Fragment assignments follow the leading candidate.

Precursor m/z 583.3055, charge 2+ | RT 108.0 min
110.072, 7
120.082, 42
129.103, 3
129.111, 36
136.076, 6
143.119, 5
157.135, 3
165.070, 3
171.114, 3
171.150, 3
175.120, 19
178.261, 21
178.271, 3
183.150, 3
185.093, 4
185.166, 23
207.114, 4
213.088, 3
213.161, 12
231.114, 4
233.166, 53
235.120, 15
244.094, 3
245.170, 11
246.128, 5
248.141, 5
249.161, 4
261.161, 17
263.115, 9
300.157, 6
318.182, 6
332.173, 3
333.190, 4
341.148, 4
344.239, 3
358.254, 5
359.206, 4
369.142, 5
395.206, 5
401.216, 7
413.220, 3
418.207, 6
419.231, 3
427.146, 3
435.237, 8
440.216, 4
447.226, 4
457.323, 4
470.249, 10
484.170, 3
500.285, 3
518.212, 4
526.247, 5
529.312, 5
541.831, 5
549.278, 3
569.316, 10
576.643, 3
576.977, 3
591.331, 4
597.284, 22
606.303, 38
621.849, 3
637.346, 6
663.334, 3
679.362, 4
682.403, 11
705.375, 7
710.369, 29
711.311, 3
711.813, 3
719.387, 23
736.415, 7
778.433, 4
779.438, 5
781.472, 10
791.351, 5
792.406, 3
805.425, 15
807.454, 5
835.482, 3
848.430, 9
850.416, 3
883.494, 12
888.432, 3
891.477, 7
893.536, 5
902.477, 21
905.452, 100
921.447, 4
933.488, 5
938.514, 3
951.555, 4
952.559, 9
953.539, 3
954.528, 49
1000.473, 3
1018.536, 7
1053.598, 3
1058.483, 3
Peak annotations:
  175.120 y1
  435.237 y3
  549.278 y4
  606.303 y5
  719.387 y6
  848.430 y7
  905.452 y8
  1018.536 y9
  261.161 b2
  318.182 b3
  447.226 b4
  418.207 y3-NH3
  888.432 y8-NH3
  233.166 a2
  419.231 a4
  300.157 internal LGE
  120.082 imm F
  136.076 imm Y
Candidate peptides:
1. FLGELGNPYR (almost certain, 99%)
PTMs: none; Elemental formula: C54H80N14O15; Precursor mass error: +3.2 ppm; Bond coverage: 8 of 9; Protein: Thiol disulfide interchange protein (Involved in cytochrome-c biogenesis) (cycY, Q2K391); Organism: Rhizobium etli; Order taken from the database: P8-Y9

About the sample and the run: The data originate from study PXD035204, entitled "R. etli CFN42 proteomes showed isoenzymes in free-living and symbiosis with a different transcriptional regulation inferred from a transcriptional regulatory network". Sample organism: Rhizobium etli CFN 42. Recorded for this sample: strain: CFN42; material: bacteroids from root nodules; setting: symbiosis with Phaseolus vulgaris; time: 18 days post-inoculation. Protease for the digest: trypsin. How were the spectra acquired? On LTQ, using HCD.